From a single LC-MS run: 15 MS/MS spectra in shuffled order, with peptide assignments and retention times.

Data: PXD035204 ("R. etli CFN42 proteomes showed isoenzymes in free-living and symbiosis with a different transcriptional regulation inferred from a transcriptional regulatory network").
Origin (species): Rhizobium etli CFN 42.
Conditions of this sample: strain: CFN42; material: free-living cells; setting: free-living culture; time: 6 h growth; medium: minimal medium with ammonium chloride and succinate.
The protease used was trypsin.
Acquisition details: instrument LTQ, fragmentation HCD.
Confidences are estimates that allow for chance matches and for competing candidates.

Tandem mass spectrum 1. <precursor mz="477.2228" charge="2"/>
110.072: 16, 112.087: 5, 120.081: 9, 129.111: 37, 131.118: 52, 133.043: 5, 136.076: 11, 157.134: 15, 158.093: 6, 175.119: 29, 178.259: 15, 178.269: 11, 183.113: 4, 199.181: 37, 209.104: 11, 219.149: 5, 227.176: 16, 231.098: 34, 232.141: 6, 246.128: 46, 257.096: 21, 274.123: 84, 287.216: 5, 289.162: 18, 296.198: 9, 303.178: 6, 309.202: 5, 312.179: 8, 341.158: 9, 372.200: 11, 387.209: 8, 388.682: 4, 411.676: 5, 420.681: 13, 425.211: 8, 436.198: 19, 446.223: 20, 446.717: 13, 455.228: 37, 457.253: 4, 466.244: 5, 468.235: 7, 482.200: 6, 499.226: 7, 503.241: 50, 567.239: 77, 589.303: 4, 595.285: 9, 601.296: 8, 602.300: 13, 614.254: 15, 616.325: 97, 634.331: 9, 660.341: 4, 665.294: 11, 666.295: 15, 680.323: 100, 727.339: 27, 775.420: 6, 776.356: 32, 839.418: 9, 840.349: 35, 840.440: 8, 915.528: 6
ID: LC(cam)IMM(ox)GGR, 98%
Identified fragments:
| m/z | ion |
|---|---|
| 680.323 | y6+ |
| 616.325 | y6-CH4SO+ |
| 274.123 | b2+ |
| 567.239 | y5+ |
| 503.241 | y5-CH4SO+ |
| 246.128 | a2+ |
| 840.349 | y7+ |
| 776.356 | y7-CH4SO+ |
| 175.119 | y1+ |
| 436.198 | y4+ |
| 289.162 | y3+ |
| 420.681 | y7++ |
| 372.200 | y4-CH4SO+ |
| 387.209 | b3+ |
| 158.093 | y1-NH3+ |
| 232.141 | y2+ |
| 133.043 | imm. C(cam) |
| 112.087 | imm. R-NH3 |
| 388.682 | y7-CH4SO++ |
RT (min): 62.7

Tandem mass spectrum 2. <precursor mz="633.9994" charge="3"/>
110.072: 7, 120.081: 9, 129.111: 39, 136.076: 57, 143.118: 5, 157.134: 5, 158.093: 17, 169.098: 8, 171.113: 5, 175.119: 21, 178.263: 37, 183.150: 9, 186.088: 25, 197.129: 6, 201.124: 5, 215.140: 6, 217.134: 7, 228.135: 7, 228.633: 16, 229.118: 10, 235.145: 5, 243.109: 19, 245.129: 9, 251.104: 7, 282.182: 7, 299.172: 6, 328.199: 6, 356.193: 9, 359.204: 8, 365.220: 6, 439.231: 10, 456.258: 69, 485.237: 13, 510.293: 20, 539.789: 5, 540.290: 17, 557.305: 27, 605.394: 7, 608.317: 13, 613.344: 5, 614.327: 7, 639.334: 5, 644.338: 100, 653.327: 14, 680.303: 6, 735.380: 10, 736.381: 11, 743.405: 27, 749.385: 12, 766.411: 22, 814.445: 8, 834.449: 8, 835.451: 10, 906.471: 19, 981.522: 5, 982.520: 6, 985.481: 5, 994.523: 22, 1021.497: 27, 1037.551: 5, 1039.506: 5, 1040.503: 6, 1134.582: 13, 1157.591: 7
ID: NAGIEPAIIDYVSTPPSR, 99%
Identified fragments:
| m/z | ion |
|---|---|
| 644.338 | y6+ |
| 456.258 | y4+ |
| 136.076 | imm. Y |
| 557.305 | y5+ |
| 1021.497 | y9+ |
| 743.405 | y7+ |
| 186.088 | b2+ |
| 994.523 | b10+ |
| 766.411 | b8+ |
| 175.119 | y1+ |
| 510.293 | PAIID internal |
| 906.471 | y8+ |
| 243.109 | b3+ |
| 158.093 | a2+ |
| 228.633 | y4++ |
| 653.327 | b7+ |
| 1134.582 | y10+ |
| 485.237 | b5+ |
| 749.385 | b8-NH3+ |
| 439.231 | y4-NH3+ |
| 229.118 | ID internal |
| 356.193 | b4+ |
| 169.098 | PA internal |
| 359.204 | y3+ |
| 282.182 | PAI internal |
| 1157.591 | b11+ |
| 328.199 | a4+ |
| 143.118 | GI-CO internal |
| 171.113 | GI internal |
| 201.124 | ID-CO internal |
RT (min): 149.0

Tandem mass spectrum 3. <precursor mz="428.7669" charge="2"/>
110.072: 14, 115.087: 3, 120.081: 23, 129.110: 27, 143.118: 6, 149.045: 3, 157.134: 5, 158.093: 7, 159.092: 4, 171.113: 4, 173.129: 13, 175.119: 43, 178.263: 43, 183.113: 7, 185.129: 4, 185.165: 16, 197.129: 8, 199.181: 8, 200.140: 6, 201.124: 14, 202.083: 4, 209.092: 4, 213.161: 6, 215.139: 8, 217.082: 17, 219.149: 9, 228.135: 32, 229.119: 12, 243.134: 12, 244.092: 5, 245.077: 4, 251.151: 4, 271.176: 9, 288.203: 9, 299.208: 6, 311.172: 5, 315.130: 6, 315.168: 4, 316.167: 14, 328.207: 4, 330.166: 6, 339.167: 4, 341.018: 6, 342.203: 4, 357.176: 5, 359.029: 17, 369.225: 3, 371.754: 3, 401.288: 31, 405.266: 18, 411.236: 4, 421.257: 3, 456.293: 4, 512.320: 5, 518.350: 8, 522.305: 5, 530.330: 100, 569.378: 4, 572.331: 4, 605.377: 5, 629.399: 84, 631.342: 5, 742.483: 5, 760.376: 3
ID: NIELLVR, 85%
Identified fragments:
| m/z | ion |
|---|---|
| 629.399 | y5+ |
| 175.119 | y1+ |
| 228.135 | b2+ |
| 158.093 | y1-NH3+ |
| 200.140 | a2+ |
| 357.176 | b3+ |
| 742.483 | y6+ |
| 339.167 | b3-H2O+ |
RT (min): 106.8

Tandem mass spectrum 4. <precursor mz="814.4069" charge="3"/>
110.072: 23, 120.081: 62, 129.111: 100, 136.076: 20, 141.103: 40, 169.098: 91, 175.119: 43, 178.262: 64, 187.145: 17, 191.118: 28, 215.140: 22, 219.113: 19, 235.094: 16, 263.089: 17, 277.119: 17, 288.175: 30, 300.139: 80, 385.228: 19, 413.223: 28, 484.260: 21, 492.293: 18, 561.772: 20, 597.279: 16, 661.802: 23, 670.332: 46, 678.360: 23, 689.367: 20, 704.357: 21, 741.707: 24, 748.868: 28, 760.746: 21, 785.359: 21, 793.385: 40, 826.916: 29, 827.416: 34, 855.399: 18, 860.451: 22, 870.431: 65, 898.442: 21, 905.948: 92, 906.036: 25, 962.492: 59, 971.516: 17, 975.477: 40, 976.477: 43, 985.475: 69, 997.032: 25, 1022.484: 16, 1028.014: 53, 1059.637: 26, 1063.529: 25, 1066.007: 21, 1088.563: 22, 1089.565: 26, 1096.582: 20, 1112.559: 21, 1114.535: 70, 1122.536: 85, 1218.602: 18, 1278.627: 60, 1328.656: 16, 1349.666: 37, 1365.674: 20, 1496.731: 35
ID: FAPAMLASGVFAGVHSLDFAYNR, 99%
Identified fragments:
| m/z | ion |
|---|---|
| 905.948 | y17++ |
| 169.098 | AP internal |
| 1122.536 | y9+ |
| 300.139 | PAM internal |
| 985.475 | y8+ |
| 870.431 | y16++ |
| 120.081 | imm. F |
| 1278.627 | y11+ |
| 962.492 | y18++ |
| 1028.014 | y19++ |
| 670.332 | y5+ |
| 175.119 | y1+ |
| 141.103 | AP-CO internal |
| 1349.666 | y12+ |
| 1496.731 | y13+ |
| 827.416 | y15++ isotope |
| 826.916 | y15++ |
| 191.118 | a2+ |
| 748.868 | y13++ |
| 413.223 | PAML internal |
| 1063.529 | y20++ |
| 741.707 | y21+++ |
| 110.072 | imm. H |
| 785.359 | y6+ |
| 484.260 | PAMLA internal |
| 898.442 | y7+ |
| 561.772 | y9++ |
| 136.076 | imm. Y |
| 219.113 | b2+ |
RT (min): 173.5

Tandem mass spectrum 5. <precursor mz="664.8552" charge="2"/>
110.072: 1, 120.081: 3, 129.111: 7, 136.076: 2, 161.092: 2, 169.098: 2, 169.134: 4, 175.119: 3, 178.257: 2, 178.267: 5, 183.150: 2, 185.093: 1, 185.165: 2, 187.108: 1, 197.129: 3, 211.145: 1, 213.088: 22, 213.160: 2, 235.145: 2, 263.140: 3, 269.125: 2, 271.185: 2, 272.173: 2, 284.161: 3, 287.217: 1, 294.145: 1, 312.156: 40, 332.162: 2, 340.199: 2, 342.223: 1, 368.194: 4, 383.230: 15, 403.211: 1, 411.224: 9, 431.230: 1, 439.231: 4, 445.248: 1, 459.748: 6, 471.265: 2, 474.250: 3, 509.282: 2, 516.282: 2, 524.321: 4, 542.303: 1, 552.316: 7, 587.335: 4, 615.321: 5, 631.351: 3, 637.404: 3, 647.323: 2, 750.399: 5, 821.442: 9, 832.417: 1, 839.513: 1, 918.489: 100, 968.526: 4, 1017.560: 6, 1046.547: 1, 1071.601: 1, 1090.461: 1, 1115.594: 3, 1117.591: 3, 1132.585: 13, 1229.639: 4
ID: VPDVPAYLAMPR, 99%
Identified fragments:
| m/z | ion |
|---|---|
| 918.489 | y8+ |
| 312.156 | b3+ |
| 213.088 | PD internal |
| 383.230 | a4+ |
| 1132.585 | y10+ |
| 411.224 | b4+ |
| 821.442 | y7+ |
| 1017.560 | y9+ |
| 459.748 | y8++ |
| 750.399 | y6+ |
| 615.321 | y11++ |
| 1229.639 | y11+ |
| 169.134 | a2+ |
| 587.335 | y5+ |
| 284.161 | a3+ |
| 197.129 | b2+ |
| 175.119 | y1+ |
| 474.250 | y4+ |
| 272.173 | y2+ |
| 332.162 | PAY internal |
| 516.282 | PAYLA internal |
| 136.076 | imm. Y |
| 647.323 | PAYLAM internal |
| 509.282 | y9++ |
| 169.098 | PA internal |
| 445.248 | PAYL internal |
| 431.230 | VPAY internal |
| 185.093 | PD-CO internal |
| 403.211 | y3+ |
| 294.145 | b3-H2O+ |
RT (min): 136.3

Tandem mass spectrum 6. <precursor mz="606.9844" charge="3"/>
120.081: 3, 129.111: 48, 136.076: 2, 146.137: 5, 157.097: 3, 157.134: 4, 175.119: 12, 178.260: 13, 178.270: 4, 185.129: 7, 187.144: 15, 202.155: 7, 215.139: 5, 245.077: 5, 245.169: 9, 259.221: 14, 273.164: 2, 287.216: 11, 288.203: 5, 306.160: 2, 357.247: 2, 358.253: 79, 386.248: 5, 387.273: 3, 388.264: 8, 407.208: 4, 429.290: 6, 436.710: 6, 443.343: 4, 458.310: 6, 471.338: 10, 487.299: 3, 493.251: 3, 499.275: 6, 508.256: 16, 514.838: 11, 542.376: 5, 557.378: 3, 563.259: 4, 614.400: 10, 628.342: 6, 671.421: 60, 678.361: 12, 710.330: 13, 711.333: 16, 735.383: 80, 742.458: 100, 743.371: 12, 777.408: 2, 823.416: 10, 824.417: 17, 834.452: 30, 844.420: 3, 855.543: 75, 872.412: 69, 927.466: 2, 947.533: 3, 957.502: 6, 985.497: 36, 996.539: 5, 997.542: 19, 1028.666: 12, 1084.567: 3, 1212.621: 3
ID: VRGESVDEIVGAVTTMR, 99%
Identified fragments:
| m/z | ion |
|---|---|
| 735.383 | y7+ |
| 872.412 | b8+ |
| 985.497 | b9+ |
| 834.452 | y8+ |
| 508.256 | y4+ |
| 175.119 | y1+ |
| 678.361 | y6+ |
| 743.371 | b7+ |
| 436.710 | b8++ |
| 628.342 | b6+ |
| 957.502 | a9+ |
| 407.208 | y3+ |
| 844.420 | a8+ |
| 493.251 | b9++ |
| 947.533 | y9+ |
| 1084.567 | b10+ |
| 1212.621 | b12+ |
| 306.160 | y2+ |
RT (min): 129.0

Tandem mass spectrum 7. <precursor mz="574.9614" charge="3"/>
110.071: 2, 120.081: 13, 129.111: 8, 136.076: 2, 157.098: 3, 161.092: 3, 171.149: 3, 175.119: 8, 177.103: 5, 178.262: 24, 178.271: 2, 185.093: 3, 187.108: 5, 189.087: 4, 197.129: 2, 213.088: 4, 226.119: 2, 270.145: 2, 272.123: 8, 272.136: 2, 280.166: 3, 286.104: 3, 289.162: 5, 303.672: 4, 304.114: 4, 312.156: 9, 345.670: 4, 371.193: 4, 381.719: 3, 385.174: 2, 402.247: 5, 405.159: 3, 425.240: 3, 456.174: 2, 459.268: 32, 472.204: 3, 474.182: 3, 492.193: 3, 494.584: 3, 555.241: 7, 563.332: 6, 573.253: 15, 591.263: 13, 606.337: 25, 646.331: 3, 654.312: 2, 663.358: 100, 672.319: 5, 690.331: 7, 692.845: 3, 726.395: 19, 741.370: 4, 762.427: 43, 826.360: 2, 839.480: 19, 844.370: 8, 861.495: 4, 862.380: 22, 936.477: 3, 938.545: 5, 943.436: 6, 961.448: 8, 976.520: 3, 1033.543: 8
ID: TSDTSVVGDVVGFGINR, 99%
Identified fragments:
| m/z | ion |
|---|---|
| 663.358 | y6+ |
| 762.427 | y7+ |
| 459.268 | y4+ |
| 606.337 | y5+ |
| 862.380 | b9+ |
| 573.253 | b6-H2O+ |
| 120.081 | imm. F |
| 591.263 | b6+ |
| 1033.543 | y10+ |
| 175.119 | y1+ |
| 961.448 | b10+ |
| 272.123 | VGD internal |
| 844.370 | b9-H2O+ |
| 690.331 | b7+ |
| 943.436 | b10-H2O+ |
| 672.319 | b7-H2O+ |
| 402.247 | y3+ |
| 187.108 | SV internal |
| 289.162 | y2+ |
| 189.087 | b2+ |
| 303.672 | y5++ |
| 371.193 | VVGD internal |
| 304.114 | b3+ |
| 861.495 | y8+ |
| 161.092 | a2+ |
| 474.182 | b5-H2O+ |
| 646.331 | y6-NH3+ |
| 157.098 | VG internal |
| 381.719 | y7++ |
| 286.104 | b3-H2O+ |
| 405.159 | b4+ |
| 976.520 | y9+ |
| 492.193 | b5+ |
| 272.136 | y2-NH3+ |
RT (min): 145.7

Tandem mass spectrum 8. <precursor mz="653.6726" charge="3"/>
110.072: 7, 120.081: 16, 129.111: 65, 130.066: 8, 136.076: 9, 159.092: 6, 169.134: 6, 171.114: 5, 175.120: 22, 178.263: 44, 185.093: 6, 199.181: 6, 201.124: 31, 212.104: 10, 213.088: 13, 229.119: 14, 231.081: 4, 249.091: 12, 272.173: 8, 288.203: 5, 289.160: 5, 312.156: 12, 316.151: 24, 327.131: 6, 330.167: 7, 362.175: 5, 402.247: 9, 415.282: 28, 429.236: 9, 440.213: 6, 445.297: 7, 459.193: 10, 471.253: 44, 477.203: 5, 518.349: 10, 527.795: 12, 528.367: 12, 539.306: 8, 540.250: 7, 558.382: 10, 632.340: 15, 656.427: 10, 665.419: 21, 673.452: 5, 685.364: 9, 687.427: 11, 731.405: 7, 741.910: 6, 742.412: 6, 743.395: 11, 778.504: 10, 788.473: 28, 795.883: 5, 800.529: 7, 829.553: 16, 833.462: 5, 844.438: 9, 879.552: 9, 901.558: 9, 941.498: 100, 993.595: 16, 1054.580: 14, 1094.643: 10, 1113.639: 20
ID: DLTM(ox)LSDILPTGFHGAVR, 99%
Identified fragments:
| m/z | ion |
|---|---|
| 941.498 | y9+ |
| 471.253 | y9++ |
| 201.124 | a2+ |
| 316.151 | LSD internal |
| 175.120 | y1+ |
| 120.081 | imm. F |
| 632.340 | precursor-CH4SO+++ |
| 1054.580 | y10+ |
| 229.119 | b2+ |
| 527.795 | y10++ |
| 312.156 | b3-H2O+ |
| 743.395 | y7+ |
| 459.193 | b4-H2O+ |
| 844.438 | y8+ |
| 685.364 | y13++ |
| 429.236 | LSDI internal |
| 402.247 | y4+ |
| 539.306 | y5+ |
| 110.072 | imm. H |
| 330.167 | b3+ |
| 742.412 | y14++ isotope |
| 741.910 | y14++ |
| 362.175 | LTM(ox) internal |
| 477.203 | b4+ |
RT (min): 161.9

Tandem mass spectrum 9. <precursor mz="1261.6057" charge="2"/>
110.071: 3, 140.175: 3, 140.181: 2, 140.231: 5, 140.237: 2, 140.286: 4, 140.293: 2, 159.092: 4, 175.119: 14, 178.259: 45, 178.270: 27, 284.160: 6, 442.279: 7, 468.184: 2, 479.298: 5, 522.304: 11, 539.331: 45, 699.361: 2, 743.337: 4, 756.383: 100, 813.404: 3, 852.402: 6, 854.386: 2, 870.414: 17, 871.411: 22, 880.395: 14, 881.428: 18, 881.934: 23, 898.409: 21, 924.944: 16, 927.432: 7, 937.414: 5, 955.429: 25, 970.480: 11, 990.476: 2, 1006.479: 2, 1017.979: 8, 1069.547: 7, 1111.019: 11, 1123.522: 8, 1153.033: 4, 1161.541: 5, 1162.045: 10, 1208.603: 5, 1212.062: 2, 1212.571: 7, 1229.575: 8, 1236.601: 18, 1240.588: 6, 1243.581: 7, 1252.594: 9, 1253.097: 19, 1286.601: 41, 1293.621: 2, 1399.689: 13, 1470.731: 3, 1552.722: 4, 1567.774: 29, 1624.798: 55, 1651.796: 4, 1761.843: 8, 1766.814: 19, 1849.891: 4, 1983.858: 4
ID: VTTWGESHGPALGC(cam)VVDGC(cam)PPGLR, 99%
Identified fragments:
| m/z | ion |
|---|---|
| 756.383 | y7+ |
| 1624.798 | y16+ |
| 539.331 | y5+ |
| 1286.601 | y12+ |
| 1567.774 | y15+ |
| 955.429 | b9+ |
| 881.934 | y17++ isotope |
| 871.411 | y8+ |
| 898.409 | b8+ |
| 1253.097 | precursor-NH3++ |
| 1766.814 | b17+ |
| 1236.601 | b12+ |
| 881.428 | y17++ |
| 870.414 | a8+ |
| 924.944 | y18++ |
| 175.119 | y1+ |
| 880.395 | b8-H2O+ |
| 1399.689 | y13+ |
| 1111.019 | y21++ |
| 970.480 | y9+ |
| 522.304 | y5-NH3+ |
| 1162.045 | y22++ isotope |
| 1252.594 | precursor-H2O++ |
| 1017.979 | y20++ |
| 1229.575 | y11+ |
| 1123.522 | b11+ |
| 1761.843 | y17+ |
| 442.279 | y4+ |
| 927.432 | a9+ |
| 1069.547 | y10+ |
| 284.160 | b3-H2O+ |
| 1161.541 | y22++ |
| 1208.603 | a12+ |
| 937.414 | b9-H2O+ |
| 159.092 | imm. W |
| 1651.796 | b16+ |
| 1552.722 | b15+ |
| 743.337 | b7-H2O+ |
| 1153.033 | y22-NH3++ |
| 1983.858 | b19+ |
| 110.071 | imm. H |
| 1470.731 | y14+ |
| 1212.062 | y23++ |
| 1293.621 | b13+ |
| 854.386 | y8-NH3+ |
| 699.361 | y6+ |
RT (min): 125.9

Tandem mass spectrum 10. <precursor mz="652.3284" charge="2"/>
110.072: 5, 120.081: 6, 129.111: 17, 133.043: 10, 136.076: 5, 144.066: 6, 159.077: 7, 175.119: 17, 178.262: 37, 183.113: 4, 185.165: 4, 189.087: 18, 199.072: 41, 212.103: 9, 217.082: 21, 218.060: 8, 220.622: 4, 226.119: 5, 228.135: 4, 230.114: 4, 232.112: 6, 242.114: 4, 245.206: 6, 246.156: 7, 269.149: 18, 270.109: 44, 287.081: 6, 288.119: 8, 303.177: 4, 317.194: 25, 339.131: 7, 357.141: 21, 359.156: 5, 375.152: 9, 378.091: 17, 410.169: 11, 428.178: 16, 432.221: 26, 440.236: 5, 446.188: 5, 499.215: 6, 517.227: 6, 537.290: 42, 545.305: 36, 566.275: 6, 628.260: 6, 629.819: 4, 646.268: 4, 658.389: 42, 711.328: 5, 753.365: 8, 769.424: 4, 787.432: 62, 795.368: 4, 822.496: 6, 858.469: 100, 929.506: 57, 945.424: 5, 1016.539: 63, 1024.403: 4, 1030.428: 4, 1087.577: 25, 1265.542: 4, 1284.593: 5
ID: DTASAAEILDAAR, 99%
Identified fragments:
| m/z | ion |
|---|---|
| 858.469 | y8+ |
| 1016.539 | y10+ |
| 787.432 | y7+ |
| 929.506 | y9+ |
| 270.109 | b3-H2O+ |
| 658.389 | y6+ |
| 199.072 | b2-H2O+ |
| 545.305 | y5+ |
| 432.221 | y4+ |
| 1087.577 | y11+ |
| 317.194 | y3+ |
| 357.141 | b4-H2O+ |
| 217.082 | b2+ |
| 189.087 | a2+ |
| 175.119 | y1+ |
| 428.178 | b5-H2O+ |
| 212.103 | ASA-H2O internal |
| 375.152 | b4+ |
| 288.119 | b3+ |
| 159.077 | AS internal |
| 246.156 | y2+ |
| 517.227 | b6+ |
| 499.215 | b6-H2O+ |
| 628.260 | b7-H2O+ |
| 446.188 | b5+ |
| 359.156 | SAAE internal |
| 230.114 | ASA internal |
| 646.268 | b7+ |
| 769.424 | y7-H2O+ |
RT (min): 117.8

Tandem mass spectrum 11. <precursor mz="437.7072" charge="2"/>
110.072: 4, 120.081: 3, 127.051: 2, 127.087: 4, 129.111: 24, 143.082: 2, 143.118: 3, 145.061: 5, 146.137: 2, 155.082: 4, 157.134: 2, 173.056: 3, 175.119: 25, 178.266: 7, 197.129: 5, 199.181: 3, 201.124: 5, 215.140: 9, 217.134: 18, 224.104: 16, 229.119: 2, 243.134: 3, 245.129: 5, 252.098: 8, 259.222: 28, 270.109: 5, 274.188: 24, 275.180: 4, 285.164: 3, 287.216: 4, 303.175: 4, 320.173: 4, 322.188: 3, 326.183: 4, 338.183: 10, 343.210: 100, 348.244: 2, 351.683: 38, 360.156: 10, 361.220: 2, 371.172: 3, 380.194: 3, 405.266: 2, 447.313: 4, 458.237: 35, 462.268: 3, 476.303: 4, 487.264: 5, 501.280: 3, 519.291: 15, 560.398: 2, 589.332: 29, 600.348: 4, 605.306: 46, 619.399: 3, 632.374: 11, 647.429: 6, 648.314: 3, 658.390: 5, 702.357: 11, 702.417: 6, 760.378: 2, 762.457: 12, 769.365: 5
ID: DGPFDPAR, 99%
Identified fragments:
| m/z | ion |
|---|---|
| 343.210 | y3+ |
| 605.306 | y5+ |
| 351.683 | y6++ |
| 458.237 | y4+ |
| 175.119 | y1+ |
| 217.134 | PF-CO internal |
| 702.357 | y6+ |
| 360.156 | PFD internal |
| 252.098 | b3-H2O+ |
| 245.129 | PF internal |
| 270.109 | b3+ |
| 145.061 | a2+ |
| 127.087 | GP-CO internal |
| 155.082 | GP internal |
| 326.183 | y3-NH3+ |
| 380.194 | y7++ |
| 173.056 | b2+ |
| 120.081 | imm. F |
RT (min): 64.8

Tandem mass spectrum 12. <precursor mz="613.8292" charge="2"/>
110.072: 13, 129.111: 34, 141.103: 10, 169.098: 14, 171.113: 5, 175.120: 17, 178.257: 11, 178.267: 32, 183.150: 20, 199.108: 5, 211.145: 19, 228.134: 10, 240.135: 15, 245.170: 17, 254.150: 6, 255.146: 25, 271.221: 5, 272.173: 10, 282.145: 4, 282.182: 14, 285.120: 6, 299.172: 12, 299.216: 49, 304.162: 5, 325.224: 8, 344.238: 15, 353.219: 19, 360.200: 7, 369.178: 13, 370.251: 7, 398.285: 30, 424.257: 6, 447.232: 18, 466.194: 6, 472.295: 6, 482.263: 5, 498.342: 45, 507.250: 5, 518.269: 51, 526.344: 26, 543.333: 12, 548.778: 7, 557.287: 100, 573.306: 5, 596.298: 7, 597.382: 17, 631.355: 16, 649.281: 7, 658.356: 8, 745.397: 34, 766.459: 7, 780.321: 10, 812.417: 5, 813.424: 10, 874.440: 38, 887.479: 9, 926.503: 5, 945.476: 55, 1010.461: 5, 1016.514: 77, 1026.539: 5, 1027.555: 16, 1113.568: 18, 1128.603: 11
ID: LPAAENIASGQR, 99%
Identified fragments:
| m/z | ion |
|---|---|
| 557.287 | y11++ |
| 1016.514 | y10+ |
| 945.476 | y9+ |
| 518.269 | y5+ |
| 874.440 | y8+ |
| 745.397 | y7+ |
| 183.150 | a2+ |
| 211.145 | b2+ |
| 353.219 | b4+ |
| 447.232 | y4+ |
| 1113.568 | y11+ |
| 175.120 | y1+ |
| 631.355 | y6+ |
| 240.135 | PAA internal |
| 169.098 | PA internal |
| 282.182 | b3+ |
| 369.178 | PAAE internal |
| 299.172 | NIA internal |
| 228.134 | NI internal |
| 141.103 | PA-CO internal |
| 325.224 | a4+ |
| 548.778 | y11-NH3++ |
| 360.200 | y3+ |
| 482.263 | b5+ |
RT (min): 61.3

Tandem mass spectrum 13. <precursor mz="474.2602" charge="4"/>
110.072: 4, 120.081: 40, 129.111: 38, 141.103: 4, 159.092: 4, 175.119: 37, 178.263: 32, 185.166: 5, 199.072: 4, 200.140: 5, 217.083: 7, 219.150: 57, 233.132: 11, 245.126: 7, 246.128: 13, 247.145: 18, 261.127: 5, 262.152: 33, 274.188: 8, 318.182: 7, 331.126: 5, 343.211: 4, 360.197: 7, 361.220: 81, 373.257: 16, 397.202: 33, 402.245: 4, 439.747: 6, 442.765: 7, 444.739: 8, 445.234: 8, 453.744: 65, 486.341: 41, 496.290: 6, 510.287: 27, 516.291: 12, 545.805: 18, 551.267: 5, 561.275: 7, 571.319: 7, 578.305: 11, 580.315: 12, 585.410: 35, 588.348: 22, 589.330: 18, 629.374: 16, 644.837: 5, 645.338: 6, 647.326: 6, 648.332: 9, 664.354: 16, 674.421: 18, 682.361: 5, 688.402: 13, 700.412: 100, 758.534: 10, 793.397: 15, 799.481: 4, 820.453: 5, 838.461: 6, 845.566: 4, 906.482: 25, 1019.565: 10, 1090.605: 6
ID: QRHEIELIASENIVSR, 99%
Identified fragments:
| m/z | ion |
|---|---|
| 361.220 | y3+ |
| 453.744 | b7++ |
| 175.119 | y1+ |
| 397.202 | b6++ |
| 262.152 | y2+ |
| 510.287 | b8++ |
| 906.482 | b7+ |
| 588.348 | y5+ |
| 545.805 | b9++ |
| 664.354 | b5+ |
| 793.397 | b6+ |
| 580.315 | b10-H2O++ |
| 1019.565 | b8+ |
| 444.739 | b7-H2O++ |
| 445.234 | b7-NH3++ |
| 571.319 | y5-NH3+ |
| 245.126 | y2-NH3+ |
| 217.083 | SE internal |
| 647.326 | b5-NH3+ |
| 645.338 | b11-H2O++ isotope |
| 1090.605 | b9+ |
| 644.837 | b11-H2O++ |
| 551.267 | b4+ |
| 331.126 | SEN internal |
| 110.072 | imm. H |
| 199.072 | SE-H2O internal |
| 343.211 | y3-H2O+ |
RT (min): 89.8

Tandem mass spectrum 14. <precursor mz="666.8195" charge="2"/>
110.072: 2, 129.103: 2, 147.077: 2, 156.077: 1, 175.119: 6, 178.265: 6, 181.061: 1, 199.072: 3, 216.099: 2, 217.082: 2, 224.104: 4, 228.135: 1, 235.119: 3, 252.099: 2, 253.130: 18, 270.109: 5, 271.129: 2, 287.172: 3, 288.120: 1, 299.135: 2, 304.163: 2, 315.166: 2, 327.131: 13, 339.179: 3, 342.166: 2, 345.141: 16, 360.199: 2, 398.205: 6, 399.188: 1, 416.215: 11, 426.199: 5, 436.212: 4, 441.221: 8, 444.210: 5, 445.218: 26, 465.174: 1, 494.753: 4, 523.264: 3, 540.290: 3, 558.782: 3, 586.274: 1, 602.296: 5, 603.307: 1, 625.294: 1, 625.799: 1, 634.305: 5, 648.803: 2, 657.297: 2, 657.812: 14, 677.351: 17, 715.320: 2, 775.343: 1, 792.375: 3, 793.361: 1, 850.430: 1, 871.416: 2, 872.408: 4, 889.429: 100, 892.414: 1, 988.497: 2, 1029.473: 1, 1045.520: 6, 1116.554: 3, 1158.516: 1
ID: ESAGVPDHVHER, 99%
Identified fragments:
| m/z | ion |
|---|---|
| 889.429 | y7+ |
| 445.218 | y7++ |
| 677.351 | y5+ |
| 345.141 | b4+ |
| 657.812 | precursor-H2O++ |
| 327.131 | b4-H2O+ |
| 416.215 | a5+ |
| 441.221 | y3+ |
| 1045.520 | y9+ |
| 175.119 | y1+ |
| 444.210 | b5+ |
| 270.109 | b3-H2O+ |
| 602.296 | y11++ |
| 426.199 | b5-H2O+ |
| 436.212 | y7-H2O++ |
| 872.408 | y7-NH3+ |
| 494.753 | y8++ |
| 558.782 | y10++ |
| 540.290 | y4+ |
| 1116.554 | y10+ |
| 792.375 | y6+ |
| 523.264 | y9++ |
| 199.072 | b2-H2O+ |
| 304.163 | y2+ |
| 871.416 | y7-H2O+ |
| 110.072 | imm. H |
| 315.166 | SAGV internal |
| 988.497 | y8+ |
| 216.099 | SAG internal |
| 715.320 | PDHVHE internal |
| 217.082 | b2+ |
| 892.414 | b9+ |
| 228.135 | AGV internal |
| 1158.516 | b11+ |
| 775.343 | b8-H2O+ |
| 288.120 | b3+ |
| 1029.473 | b10+ |
| 586.274 | PDHVH internal |
RT (min): 29.2

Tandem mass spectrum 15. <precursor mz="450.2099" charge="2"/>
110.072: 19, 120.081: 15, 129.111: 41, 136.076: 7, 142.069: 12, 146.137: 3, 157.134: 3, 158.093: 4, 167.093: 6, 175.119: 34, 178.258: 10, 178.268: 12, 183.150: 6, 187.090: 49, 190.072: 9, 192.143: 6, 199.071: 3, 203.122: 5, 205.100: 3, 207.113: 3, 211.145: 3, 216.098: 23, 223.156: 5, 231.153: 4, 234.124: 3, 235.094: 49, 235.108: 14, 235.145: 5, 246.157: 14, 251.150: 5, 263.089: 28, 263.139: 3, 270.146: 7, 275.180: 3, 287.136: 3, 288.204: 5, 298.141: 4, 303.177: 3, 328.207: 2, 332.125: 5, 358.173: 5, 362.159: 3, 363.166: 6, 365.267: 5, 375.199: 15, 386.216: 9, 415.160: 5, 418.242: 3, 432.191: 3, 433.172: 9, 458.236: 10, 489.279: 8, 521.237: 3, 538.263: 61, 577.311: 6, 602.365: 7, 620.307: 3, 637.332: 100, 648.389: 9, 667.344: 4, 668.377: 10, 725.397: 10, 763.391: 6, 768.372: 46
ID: MMVYAER, 99%
Identified fragments:
| m/z | ion |
|---|---|
| 637.332 | y5+ |
| 538.263 | y4+ |
| 235.094 | a2+ |
| 768.372 | y6+ |
| 175.119 | y1+ |
| 263.089 | b2+ |
| 375.199 | y3+ |
| 235.108 | YA internal |
| 136.076 | imm. Y |
| 235.145 | VY-CO internal |
| 358.173 | y3-NH3+ |
| 158.093 | y1-NH3+ |
| 287.136 | y2-NH3+ |
| 207.113 | YA-CO internal |
| 521.237 | y4-NH3+ |
| 362.159 | b3+ |
| 620.307 | y5-NH3+ |
| 263.139 | VY internal |
RT (min): 54.4